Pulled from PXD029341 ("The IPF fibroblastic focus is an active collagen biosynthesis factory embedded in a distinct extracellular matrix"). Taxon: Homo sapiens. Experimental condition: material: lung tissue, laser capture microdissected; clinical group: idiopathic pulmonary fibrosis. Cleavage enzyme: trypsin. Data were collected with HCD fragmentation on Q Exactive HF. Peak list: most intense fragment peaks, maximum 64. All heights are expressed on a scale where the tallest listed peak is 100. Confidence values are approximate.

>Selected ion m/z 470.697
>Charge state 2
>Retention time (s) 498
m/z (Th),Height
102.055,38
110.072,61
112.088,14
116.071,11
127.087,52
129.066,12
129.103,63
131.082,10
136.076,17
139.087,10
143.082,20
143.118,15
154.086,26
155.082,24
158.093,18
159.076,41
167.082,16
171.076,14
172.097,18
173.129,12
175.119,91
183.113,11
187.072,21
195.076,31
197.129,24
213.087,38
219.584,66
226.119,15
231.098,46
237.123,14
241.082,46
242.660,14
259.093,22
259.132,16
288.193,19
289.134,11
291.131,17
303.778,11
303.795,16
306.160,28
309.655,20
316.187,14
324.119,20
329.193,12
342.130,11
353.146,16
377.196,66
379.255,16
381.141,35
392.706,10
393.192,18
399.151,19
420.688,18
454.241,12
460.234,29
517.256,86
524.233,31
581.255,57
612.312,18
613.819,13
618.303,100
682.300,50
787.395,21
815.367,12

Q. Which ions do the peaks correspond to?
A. 175.12 (y(1)+); 306.16 (y(2)+); 377.20 (y(3)+); 524.23 (y(4)+); 581.26 (y(5)+); 291.13 (y(5)++); 682.30 (y(6)+); 259.09 (b(2)+); 158.09 (y(1)-NH3+); 289.13 (y(2)-NH3+); 460.23 (y(4)-CH4SO+); 517.26 (y(5)-CH4SO+); 259.13 (y(5)-CH4SO++); 618.30 (y(6)-CH4SO+); 241.08 (b(2)-H2O+); 342.13 (b(3)-H2O+); 399.15 (b(4)-H2O+); 102.06 (a(1)+); 231.10 (a(2)+); 112.09 (imm(R-NH3))

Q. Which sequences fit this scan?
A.
1) EETGM[+15.9949]AMR (secure)

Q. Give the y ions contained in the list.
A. y1, y2, y3, y4, y5 and y6.

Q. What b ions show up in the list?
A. b2.